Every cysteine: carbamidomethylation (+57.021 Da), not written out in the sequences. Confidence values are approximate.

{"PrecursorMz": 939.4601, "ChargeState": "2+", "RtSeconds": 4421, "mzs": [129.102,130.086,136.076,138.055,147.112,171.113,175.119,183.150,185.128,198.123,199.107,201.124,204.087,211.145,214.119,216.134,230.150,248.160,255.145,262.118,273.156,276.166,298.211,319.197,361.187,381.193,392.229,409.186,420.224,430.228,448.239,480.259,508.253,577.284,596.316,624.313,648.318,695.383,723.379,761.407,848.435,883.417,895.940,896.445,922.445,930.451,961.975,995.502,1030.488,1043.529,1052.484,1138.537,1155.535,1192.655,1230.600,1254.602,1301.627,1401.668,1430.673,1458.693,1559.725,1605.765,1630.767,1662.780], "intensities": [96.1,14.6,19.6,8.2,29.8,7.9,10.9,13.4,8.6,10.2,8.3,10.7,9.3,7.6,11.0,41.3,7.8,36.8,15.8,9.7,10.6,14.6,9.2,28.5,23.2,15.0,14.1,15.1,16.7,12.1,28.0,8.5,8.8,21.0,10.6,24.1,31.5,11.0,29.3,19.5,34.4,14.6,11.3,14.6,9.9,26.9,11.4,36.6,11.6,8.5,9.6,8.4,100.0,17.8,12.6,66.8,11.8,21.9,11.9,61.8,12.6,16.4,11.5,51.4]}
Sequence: SKGFGFVCFSLAEEATK
Assignment confidence: 99%
Modifications: only the fixed ones | Elemental formula: C85H128N20O26S | Error: +1.4 ppm | Explained intensity: 82% | Bonds covered: 16 of 16 | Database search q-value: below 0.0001 | Taxon: Nasonia vitripennis | Measured neutral mass: 1876.906 Da
Interpreted peaks: 129.102 [y1-H2O], 130.086 [y1-NH3], 147.112 [y1], 185.128 [internal-LA], 198.123 [b2-H2O], 199.107 [b2-NH3], 201.124 [internal-SL], 216.134 [b2], 230.150 [y2-H2O], 248.160 [y2], 255.145 [b3-H2O], 262.118 [internal-GFG], 273.156 [b3], 319.197 [y3], 392.229 [a4], 409.186 [internal-GFGF], 420.224 [b4], 430.228 [y4-H2O], 448.239 [y4], 577.284 [y5], 596.316 [a6], 624.313 [b6], 648.318 [y6], 695.383 [a7], 723.379 [b7], 761.407 [y7], 848.435 [y8], 883.417 [b8], 895.940 [y16²⁺], 896.445 [y16²⁺ 13C], 930.451 [prec-H2O²⁺], 995.502 [y9], 1030.488 [b9], 1155.535 [y10], 1230.600 [b11], 1254.602 [y11], 1301.627 [b12], 1401.668 [y12], 1430.673 [b13], 1458.693 [y13], 1559.725 [b14], 1605.765 [y14], 1630.767 [b15], 1662.780 [y15]

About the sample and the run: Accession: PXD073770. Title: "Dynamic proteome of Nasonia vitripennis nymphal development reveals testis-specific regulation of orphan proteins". Taxon: Nasonia vitripennis. Digest: trypsin. The measurements were made on Q Exactive HF.